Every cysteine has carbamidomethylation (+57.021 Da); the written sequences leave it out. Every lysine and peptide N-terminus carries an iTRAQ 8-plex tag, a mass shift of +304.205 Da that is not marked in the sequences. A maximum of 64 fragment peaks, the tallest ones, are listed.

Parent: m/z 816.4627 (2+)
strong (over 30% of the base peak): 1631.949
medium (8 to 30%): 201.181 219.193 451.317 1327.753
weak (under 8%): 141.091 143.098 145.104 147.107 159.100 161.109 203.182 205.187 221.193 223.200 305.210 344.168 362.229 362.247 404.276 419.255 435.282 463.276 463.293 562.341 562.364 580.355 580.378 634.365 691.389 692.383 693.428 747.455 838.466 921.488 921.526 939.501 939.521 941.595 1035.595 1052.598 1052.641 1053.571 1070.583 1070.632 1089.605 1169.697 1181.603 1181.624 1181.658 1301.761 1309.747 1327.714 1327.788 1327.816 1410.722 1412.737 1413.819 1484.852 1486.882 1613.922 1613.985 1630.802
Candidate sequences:
1) GTVEFTIEK, confident
Calculated mass: 1630.9391 Da
Error: -17.3 ppm
Observed mass: 1630.911 Da
Stretches of unproven order: none
Peak annotations: 305.210 = tag ion | 362.229 = b1 | 435.282 = a2 | 451.317 = y1 | 463.276 = b2 | 562.341 = b3 | 580.355 = y2 | 691.389 = b4 | 693.428 = y3 | 838.466 = b5 | 921.488 = b6-H2O | 939.501 = b6 | 1052.598 = b7 | 1053.571 = y6-NH3 | 1070.583 = y6 | 1181.624 = b8

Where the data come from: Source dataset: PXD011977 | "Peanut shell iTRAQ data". This one is from Arachis hypogaea. Recorded for this sample: run type: fraction series; material: shell; extract: high-pH reversed-phase peptide fraction; itraq channels: mixed treatment conditions. The protease used was trypsin. The experiment used TripleTOF 5600 as its mass spectrometer.